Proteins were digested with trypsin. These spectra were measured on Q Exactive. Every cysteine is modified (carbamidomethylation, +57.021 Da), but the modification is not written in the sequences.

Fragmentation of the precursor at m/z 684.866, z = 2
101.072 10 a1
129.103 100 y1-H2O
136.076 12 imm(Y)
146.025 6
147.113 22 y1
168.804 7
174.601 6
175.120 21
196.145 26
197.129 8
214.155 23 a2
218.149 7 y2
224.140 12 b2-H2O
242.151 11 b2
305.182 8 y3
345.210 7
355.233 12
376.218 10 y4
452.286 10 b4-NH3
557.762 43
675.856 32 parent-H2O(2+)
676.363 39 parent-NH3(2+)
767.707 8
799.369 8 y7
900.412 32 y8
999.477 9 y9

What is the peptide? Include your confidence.
#1 QLKVTYMEASAK (very high, 99%)

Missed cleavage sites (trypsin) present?
Number missed: 1, directly after K3.